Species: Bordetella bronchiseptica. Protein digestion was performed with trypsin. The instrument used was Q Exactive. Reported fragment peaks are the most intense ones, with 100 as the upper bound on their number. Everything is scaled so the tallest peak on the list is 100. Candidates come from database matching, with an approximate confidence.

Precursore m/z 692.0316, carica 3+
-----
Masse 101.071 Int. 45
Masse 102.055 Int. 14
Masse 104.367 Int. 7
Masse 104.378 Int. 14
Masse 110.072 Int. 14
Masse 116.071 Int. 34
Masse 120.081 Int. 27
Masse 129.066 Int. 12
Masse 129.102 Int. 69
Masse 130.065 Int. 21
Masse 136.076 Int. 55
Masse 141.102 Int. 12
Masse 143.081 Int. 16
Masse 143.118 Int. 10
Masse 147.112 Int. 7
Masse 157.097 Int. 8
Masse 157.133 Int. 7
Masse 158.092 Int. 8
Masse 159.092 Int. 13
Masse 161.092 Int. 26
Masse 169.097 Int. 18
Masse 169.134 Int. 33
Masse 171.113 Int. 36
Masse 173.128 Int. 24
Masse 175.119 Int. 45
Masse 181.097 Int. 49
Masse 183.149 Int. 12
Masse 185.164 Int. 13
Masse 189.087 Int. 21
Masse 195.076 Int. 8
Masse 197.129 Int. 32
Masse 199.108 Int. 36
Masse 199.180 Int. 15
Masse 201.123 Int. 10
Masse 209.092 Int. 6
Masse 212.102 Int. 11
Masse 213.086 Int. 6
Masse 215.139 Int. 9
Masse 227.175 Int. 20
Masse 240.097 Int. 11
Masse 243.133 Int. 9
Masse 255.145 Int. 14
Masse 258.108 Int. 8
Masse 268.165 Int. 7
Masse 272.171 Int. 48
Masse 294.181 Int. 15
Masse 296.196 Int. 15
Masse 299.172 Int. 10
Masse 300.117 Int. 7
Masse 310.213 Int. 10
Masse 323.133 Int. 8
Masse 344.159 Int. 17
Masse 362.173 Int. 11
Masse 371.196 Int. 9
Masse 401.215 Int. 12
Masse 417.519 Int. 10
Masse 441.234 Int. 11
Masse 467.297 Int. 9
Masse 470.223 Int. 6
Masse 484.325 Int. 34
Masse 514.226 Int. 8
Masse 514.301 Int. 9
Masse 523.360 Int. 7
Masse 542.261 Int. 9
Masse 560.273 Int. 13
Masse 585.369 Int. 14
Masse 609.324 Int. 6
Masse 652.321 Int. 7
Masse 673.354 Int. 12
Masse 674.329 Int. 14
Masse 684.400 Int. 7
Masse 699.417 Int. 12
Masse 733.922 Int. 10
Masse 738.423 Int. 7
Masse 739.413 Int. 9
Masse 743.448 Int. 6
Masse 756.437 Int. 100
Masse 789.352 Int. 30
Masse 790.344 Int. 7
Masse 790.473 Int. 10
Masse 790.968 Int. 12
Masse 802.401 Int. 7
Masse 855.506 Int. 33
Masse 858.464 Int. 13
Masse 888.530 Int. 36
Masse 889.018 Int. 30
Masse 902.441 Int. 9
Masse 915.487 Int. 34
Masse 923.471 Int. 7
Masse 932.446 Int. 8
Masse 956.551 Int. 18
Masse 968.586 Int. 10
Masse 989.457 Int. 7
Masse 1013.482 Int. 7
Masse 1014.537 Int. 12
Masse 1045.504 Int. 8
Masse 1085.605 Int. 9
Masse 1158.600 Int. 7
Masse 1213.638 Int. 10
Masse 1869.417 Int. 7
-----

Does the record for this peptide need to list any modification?
No.

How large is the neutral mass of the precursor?
In daltons, 2073.073, from (m/z − 1.00728) × 3.

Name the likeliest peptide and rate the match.
STPTYPTIEQTVGNTPLVR [99%]

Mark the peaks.
y1 at 175.119, y4 at 484.325, y5 at 585.369, y6 at 699.417, y7 at 756.437, y8 at 855.506, y9 at 956.551, y11 at 1213.638, b2 at 189.087, y1-NH3 at 158.092, y4-NH3 at 467.297, y7-H2O at 738.423, y7-NH3 at 739.413, a2 at 161.092, int PLV at 310.213, int PTY-H2O at 344.159, int PTY at 362.173, int PTIE at 441.234, int PTYPT at 560.273, int PTYPTI at 673.354, immonium Q at 101.071, immonium E at 102.055, immonium Y at 136.076
Probably co-isolated: KVPVVYDGVGKDTWETSLDC(+57.02)IEPR [z=4] - y2 at 272.171, y3 at 401.215, y4 at 514.301, b5 at 523.360, y5 at 674.329, y6 at 789.352, y7 at 902.441